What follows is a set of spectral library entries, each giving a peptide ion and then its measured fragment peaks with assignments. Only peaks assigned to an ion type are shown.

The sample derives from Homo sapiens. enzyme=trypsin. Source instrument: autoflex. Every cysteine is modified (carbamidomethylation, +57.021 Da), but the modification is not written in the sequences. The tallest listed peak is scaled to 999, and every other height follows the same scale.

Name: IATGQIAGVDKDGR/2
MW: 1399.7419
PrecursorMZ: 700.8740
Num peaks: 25
299.169 225 internal GQI
358.170 74 internal ATGQ
400.220 26 internal TGQI
453.248 103 b5-H2O
471.250 191 b5
475.257 51 y4
527.801 62 b11++
549.776 59 y11-NH3++
584.340 141 b6
590.291 42 y5
608.816 728 y12++
635.834 92 y13-NH3++
655.371 30 b7
689.351 64 y6
729.353 46 y7-NH3
746.378 660 y7
817.415 999 y8
930.498 256 y9
1040.556 42 y10-H2O
1058.546 72 y10
1115.560 201 y11
1216.617 82 y12
1217.628 83 y12 M+1
1287.674 76 y13
1288.671 86 y13 M+1
Certainty: very strong, 99%

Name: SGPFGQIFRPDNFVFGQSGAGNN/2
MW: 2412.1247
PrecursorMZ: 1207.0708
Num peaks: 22
432.178 106 y5
446.206 113 b5
519.210 375 y6
687.272 133 y8-NH3
687.352 118 b7
704.292 650 y8
732.364 99 b13++
834.413 329 b8
851.362 999 y9
990.512 468 b9
1012.995 164 y19++
1046.513 235 b20-H2O++
1084.019 129 b21++
1141.054 256 b22++
1185.576 106 b11-NH3
1198.558 518 prec-NH3++
1199.057 982 prec-NH3++ M+1
1202.599 164 b11
1316.630 173 b12
1423.611 144 y14
1463.685 210 b13
1562.804 100 b14
Certainty: very strong, 99%

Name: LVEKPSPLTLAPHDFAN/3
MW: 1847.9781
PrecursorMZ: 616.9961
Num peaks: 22
454.267 96 internal VEKP
530.824 360 b10-H2O++
567.355 158 b5
585.246 176 y5-H2O
603.248 313 y5
610.989 797 prec-H2O+++
654.370 377 b6
683.272 290 y6-NH3
692.403 272 b13++
700.302 999 y6
751.426 117 b7
754.328 246 y7-NH3
771.337 715 y7
810.413 169 y15-NH3++
818.919 349 y15++
823.444 169 b15++
858.968 134 b16++
864.515 451 b8
868.455 161 y16++
884.432 106 y8
1078.639 96 b10
1098.554 111 y10
Certainty: very strong, 99%